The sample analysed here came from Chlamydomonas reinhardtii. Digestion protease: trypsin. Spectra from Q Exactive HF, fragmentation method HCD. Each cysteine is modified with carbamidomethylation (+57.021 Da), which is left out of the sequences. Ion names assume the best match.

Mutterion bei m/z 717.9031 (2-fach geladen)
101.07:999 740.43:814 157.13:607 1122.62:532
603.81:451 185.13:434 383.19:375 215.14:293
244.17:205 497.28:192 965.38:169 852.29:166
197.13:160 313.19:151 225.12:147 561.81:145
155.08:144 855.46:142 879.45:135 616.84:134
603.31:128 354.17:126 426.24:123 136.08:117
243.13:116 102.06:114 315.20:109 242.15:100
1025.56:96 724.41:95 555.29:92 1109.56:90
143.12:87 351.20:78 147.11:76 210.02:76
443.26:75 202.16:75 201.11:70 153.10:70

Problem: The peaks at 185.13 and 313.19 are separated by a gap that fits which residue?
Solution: Subtraction gives 128.06, which matches the residue mass of glutamine (Q) (128.06).

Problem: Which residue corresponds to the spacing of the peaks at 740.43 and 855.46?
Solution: The peaks are 115.03 apart, matching aspartate (D) with residue mass 115.03.

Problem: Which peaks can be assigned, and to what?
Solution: 147.11: y1; 244.17: y2; 315.20: y3; 443.26: y4; 740.43: y7; 855.46: y8; 1025.56: y10; 1122.62: y11; 561.81: y11++; 185.13: b2; 313.19: b3; 879.45: b9; 426.24: y4-NH3; 616.84: y12-H2O++; 157.13: a2; 155.08: internal PG; 242.15: internal LQ; 383.19: internal PGLD; 497.28: internal PSLQA; 101.07: immonium Q

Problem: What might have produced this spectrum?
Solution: ALQPGLDPSLQAPK [near certain]

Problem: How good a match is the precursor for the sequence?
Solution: The m/z calculates to 717.9012, so the error is +2.7 ppm.

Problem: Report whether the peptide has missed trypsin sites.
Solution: None were missed.